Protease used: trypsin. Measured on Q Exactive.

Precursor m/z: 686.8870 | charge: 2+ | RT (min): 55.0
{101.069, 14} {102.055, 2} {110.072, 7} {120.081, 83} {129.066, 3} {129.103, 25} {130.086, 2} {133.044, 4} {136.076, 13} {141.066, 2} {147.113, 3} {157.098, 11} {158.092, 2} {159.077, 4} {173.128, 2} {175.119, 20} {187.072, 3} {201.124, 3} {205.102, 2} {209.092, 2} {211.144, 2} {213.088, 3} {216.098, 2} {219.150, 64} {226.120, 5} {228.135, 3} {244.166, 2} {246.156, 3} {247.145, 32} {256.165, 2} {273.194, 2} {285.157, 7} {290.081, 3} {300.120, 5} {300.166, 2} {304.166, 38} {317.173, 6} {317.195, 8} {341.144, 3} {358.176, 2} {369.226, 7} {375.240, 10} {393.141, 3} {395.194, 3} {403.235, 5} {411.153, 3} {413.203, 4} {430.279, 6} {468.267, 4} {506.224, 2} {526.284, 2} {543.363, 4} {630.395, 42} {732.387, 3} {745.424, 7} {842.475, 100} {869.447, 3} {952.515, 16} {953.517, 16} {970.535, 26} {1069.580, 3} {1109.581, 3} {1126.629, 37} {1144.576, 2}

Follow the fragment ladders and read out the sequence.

Precursor m/z = 686.8870, charge = 2+, neutral mass = 1371.759 Da.

The y series goes from the C-terminus, and its starting value is water plus a proton (19.018):
y1 175.119: +156.101 = R
y2 246.156: +71.037 = A
y3 317.195: +71.039 = A
y4 430.279: +113.084 = L/I
y5 543.363: +113.084 = L/I
y6 630.395: +87.032 = S
y7 745.424: +115.029 = D
y8 842.475: +97.051 = P
y9 970.535: +128.060 = Q
y ion 1126.629: +156.094 = a gap, perhaps R, or G + V
Last y ion to MH+: 246.14 = a gap, perhaps F + V

b series from the N-terminal end, starting value H+ (1.007):
b2 247.145: +246.138 = a gap, perhaps F + V
b3 304.166: +57.021 = G
b4 403.235: +99.069 = V

Combined: [246.138 Da]GVQPDSLLAAR. These steps give only the mass of each gap. L is written for L/I.

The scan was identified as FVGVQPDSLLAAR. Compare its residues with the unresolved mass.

FV weighs 246.137, for the gap of 246.138.
Whole peptide: calculated 1371.751 Da, measured 1371.759.

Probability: 0.99
Annotated peaks:
| m/z | ion |
|---|---|
| 175.12 | y1+ |
| 246.16 | y2+ |
| 317.20 | y3+ |
| 430.28 | y4+ |
| 543.36 | y5+ |
| 630.40 | y6+ |
| 745.42 | y7+ |
| 842.48 | y8+ |
| 970.54 | y9+ |
| 1126.63 | y11+ |
| 247.15 | b2+ |
| 304.17 | b3+ |
| 403.24 | b4+ |
| 158.09 | y1-NH3+ |
| 300.17 | y3-NH3+ |
| 952.52 | y9-H2O+ |
| 219.15 | a2+ |
| 375.24 | a4+ |
| 129.10 | internal VG-CO |
| 157.10 | internal VG |
| 173.13 | internal SL-CO |
| 201.12 | internal SL |
| 213.09 | internal PD |
| 226.12 | internal QP |
| 228.14 | internal VQ |
| 256.17 | internal VGV |
| 285.16 | internal GVQ |
| 300.12 | internal PDS |
| 341.14 | internal QPD |
| 413.20 | internal PDSL |
| 120.08 | immonium F |
| 953.52 | y9-H2O+ M+1 |